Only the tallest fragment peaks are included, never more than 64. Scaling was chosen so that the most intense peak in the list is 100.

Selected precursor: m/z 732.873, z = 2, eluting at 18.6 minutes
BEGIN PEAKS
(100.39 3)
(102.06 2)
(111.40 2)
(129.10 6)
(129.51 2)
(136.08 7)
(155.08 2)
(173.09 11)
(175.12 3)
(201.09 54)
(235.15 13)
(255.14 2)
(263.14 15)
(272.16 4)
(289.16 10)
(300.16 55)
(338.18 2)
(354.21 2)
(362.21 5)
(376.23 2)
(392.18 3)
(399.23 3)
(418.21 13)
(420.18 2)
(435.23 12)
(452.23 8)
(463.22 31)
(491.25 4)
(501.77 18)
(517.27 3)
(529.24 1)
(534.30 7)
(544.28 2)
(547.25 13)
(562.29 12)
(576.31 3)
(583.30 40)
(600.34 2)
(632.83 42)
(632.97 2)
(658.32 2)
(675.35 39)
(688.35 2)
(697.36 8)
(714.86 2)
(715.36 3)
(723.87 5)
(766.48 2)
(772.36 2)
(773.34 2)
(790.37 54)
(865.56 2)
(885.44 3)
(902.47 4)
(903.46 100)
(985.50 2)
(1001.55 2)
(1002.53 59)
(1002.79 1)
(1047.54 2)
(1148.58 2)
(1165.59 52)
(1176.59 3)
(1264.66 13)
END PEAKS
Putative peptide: AEVYVLN[Deamidated]KEEGGR
Confidence: very strong
Not ruled out: none found
Modifications: deamidation on N7; Molecular formula: C63H101N17O23; Bond coverage: 11 of 12; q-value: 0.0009; Protein match: Elongation factor Tu (tuf, A0A4P6HN18); Position in protein: 310-322; Neutral mass: 1463.731 Da; Order taken from the database: none
Peak assignments: 175.12 is y1, 289.16 is y3, 418.21 is y4, 547.25 is y5, 675.35 is y6, 338.18 is y6(2+), 790.37 is y7, 903.46 is y8, 452.23 is y8(2+), 1002.53 is y9, 501.77 is y9(2+), 1165.59 is y10, 583.30 is y10(2+), 1264.66 is y11, 632.83 is y11(2+), 697.36 is y12(2+), 201.09 is b2, 300.16 is b3, 463.22 is b4, 562.29 is b5, 1047.54 is b9, 1176.59 is b10, 529.24 is y5-H2O, 658.32 is y6-NH3, 772.36 is y7-H2O, 773.34 is y7-NH3, 885.44 is y8-H2O, 985.50 is y9-NH3, 688.35 is y12-H2O(2+), 544.28 is b5-H2O, 173.09 is a2, 272.16 is a3, 435.23 is a4, 534.30 is a5, 1148.58 is a10, 723.87 is precursor-H2O(2+), 235.15 is int. VY-CO, 263.14 is int. VY, 362.21 is int. VYV, 376.23 is int. YVL, 392.18 is int. EVY, 491.25 is int. EVYV, 102.06 is imm(E), 136.08 is imm(Y)

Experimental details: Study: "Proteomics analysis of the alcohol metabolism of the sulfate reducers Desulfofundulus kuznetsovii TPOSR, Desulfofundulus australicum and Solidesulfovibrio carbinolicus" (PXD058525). Proteolysis: trypsin. These are HCD spectra acquired on Orbitrap Exploris 480.